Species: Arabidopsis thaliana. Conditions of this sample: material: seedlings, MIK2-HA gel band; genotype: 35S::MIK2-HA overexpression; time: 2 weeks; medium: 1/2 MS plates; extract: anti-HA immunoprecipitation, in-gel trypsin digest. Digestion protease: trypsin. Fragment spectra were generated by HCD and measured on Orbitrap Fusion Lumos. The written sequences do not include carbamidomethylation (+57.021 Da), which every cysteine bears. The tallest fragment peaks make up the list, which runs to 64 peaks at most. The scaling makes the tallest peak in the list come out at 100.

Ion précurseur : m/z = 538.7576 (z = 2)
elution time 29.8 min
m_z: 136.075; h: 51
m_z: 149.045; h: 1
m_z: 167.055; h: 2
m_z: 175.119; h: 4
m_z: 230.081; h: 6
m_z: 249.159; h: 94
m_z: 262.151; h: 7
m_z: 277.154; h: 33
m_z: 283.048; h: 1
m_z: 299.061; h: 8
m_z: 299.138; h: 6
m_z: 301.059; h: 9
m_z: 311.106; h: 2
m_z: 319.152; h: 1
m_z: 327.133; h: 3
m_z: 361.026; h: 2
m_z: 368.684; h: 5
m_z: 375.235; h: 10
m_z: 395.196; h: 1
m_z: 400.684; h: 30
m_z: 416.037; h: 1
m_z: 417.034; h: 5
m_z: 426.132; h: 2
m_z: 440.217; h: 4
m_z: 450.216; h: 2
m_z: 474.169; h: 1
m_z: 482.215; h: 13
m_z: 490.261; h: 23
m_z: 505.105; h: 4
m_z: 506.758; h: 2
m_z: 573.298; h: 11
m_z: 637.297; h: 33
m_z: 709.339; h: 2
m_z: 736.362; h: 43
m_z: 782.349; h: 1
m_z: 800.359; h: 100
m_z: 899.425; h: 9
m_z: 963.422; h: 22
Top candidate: LYYM(+15.99)N(+0.98)LSR
Confidence: high, 99%
Modified residues: oxidation on M4 and deamidation on N5
Precursor mass error: -0.2 ppm
Cleavages seen: 7 of 7
Neutral mass: 1075.501 Da
Ions assigned: 175.12: y1, 262.15: y2, 375.24: y3, 490.26: y4, 637.30: y5, 319.15: y5++, 800.36: y6, 400.68: y6++, 963.42: y7, 482.22: y7++, 277.15: b2, 440.22: b3, 573.30: y5-CH4SO, 736.36: y6-CH4SO, 782.35: y6-H2O, 368.68: y6-CH4SO++, 899.43: y7-CH4SO, 450.22: y7-CH4SO++, 249.16: a2, 506.76: prec-CH4SO++, 299.14: internal-YY-CO, 311.11: internal-YM(+15.99), 327.13: internal-YY, 426.13: internal-YM(+15.99)N(+0.98), 474.17: internal-YYM(+15.99), 136.08: immonium Y